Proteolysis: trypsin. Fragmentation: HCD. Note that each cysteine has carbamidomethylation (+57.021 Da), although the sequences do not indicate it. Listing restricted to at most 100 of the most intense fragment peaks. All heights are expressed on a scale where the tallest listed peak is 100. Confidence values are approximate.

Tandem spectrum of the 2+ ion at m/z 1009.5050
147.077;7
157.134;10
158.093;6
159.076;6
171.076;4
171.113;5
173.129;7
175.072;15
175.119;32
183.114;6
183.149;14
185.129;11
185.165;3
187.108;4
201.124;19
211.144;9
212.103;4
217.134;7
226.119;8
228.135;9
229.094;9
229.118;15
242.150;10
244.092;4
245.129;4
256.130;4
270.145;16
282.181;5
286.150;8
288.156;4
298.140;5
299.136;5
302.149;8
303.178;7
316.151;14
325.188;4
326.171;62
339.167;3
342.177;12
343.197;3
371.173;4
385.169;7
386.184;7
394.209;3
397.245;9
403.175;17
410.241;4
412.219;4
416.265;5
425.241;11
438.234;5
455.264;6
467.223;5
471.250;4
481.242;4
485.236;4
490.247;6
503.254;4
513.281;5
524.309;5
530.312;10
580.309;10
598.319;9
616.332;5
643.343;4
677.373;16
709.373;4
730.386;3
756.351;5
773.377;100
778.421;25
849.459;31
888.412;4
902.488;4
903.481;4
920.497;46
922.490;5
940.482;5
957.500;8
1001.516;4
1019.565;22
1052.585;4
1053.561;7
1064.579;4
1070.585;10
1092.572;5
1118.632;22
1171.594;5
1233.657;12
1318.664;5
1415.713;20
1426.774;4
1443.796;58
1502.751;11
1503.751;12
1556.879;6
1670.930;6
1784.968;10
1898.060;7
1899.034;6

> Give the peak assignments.
a2 at 147.08; y1-NH3 at 158.09; b2 at 175.07; y1 at 175.12; b3-H2O at 270.15; b3 at 288.16; int SID-H2O at 298.14; int PFG at 302.15; int SID at 316.15; int LDP at 326.17; int PWS at 371.17; b4-H2O at 385.17; y3-NH3 at 386.18; y4 at 490.25; int PFGLLD at 643.34; y6-NH3 at 756.35; y6 at 773.38; y7 at 888.41; y10 at 1171.59; y11 at 1318.66; y12 at 1415.71; y13 at 1502.75; y13 iso1 at 1503.75

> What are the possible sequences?
SSIDISPFGLLDPWSPMR (confidence 0.99)

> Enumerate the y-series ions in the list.
y1, y4, y6, y7, y10, y11, y12 and y13.

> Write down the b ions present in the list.
b2 and b3.

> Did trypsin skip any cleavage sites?
Missed sites: 0.

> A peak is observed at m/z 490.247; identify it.
m/z 490.247 = y4; the last 4 residues (SPMR), charge 1+.